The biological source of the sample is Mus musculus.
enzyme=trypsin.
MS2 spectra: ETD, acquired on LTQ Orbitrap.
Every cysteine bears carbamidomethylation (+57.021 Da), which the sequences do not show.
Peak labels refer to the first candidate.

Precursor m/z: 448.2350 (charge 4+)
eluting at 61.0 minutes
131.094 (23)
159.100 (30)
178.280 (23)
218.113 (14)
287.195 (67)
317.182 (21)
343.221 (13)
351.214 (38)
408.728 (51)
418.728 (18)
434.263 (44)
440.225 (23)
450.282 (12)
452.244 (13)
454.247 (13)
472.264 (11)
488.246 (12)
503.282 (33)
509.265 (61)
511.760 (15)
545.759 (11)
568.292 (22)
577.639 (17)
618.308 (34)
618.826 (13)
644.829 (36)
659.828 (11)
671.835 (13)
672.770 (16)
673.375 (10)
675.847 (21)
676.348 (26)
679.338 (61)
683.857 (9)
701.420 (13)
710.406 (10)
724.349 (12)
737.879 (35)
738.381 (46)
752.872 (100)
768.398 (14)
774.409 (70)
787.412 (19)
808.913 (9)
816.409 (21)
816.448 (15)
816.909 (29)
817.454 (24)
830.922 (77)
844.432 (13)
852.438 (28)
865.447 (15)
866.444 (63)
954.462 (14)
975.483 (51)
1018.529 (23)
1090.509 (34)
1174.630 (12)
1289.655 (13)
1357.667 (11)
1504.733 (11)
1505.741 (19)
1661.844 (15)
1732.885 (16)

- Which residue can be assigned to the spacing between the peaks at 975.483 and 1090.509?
  The two peaks differ by 115.026; this matches aspartate (D), residue mass 115.027.

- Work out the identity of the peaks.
    131.094 z1
  218.113 c2
  287.195 z2
  317.182 c3
  351.214 z6++
  408.728 z7++
  434.263 z3
  450.282 y3
  452.244 z8++
  488.246 c9++
  503.282 c5
  509.265 z9++
  545.759 c10++
  568.292 z15+++
  618.308 c6
  644.829 z11++
  679.338 c13++
  701.420 z6
  737.879 z13++
  738.381 z13++ 13C
  752.872 c14++
  774.409 c7
  787.412 z14++
  816.448 z7
  817.454 z7+H
  830.922 c15++
  975.483 c9
  1018.529 z9+H
  1090.509 c10
  1174.630 z10+H
  1289.655 z11+H
  1357.667 c13
  1504.733 c14
  1505.741 c14 13C

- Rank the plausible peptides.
  AEVSVDRNSDLPGFRK (confident, 99%)

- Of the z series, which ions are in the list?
  z1, z2, z3, z6, z7, z8, z9, z11, z13, z14 and z15.

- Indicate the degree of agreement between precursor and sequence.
  The calculated m/z comes out at 448.2352, for an error of -0.5 ppm.